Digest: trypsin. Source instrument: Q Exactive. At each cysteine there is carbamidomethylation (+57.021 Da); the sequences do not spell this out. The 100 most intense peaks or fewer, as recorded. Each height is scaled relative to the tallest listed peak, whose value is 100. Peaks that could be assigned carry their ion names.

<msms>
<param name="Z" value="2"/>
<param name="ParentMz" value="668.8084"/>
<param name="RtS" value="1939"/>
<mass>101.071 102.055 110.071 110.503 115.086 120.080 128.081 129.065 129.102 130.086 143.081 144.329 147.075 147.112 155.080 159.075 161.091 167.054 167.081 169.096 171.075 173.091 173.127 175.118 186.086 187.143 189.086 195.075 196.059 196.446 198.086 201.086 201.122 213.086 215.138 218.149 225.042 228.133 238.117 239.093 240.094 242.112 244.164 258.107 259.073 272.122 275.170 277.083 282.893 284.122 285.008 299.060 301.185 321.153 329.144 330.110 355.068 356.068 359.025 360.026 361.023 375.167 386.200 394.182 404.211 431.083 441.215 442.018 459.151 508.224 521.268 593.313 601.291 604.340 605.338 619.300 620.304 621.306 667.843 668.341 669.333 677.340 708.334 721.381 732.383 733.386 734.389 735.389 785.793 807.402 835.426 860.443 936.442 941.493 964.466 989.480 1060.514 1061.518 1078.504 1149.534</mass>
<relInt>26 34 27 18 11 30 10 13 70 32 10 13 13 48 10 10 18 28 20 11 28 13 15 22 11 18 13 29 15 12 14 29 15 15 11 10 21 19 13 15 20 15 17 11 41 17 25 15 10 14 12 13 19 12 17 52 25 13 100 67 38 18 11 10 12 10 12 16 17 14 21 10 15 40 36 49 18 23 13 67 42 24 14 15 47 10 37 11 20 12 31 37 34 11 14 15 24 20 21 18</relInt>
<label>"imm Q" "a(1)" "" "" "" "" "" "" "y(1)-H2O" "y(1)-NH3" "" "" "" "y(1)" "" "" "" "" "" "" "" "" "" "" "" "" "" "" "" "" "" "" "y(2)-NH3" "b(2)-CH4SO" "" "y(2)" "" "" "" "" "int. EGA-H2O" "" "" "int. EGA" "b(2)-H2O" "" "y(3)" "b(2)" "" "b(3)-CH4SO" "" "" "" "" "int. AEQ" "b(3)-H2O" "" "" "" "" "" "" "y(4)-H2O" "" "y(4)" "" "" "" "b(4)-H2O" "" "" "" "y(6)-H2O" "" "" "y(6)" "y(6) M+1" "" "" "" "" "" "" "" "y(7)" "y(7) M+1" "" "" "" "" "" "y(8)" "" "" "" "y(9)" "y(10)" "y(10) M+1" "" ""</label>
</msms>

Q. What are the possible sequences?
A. EM[+15.9949]AEQLSQEGAK, probability 99%

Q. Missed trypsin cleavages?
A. No missed sites.

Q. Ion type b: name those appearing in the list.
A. b2.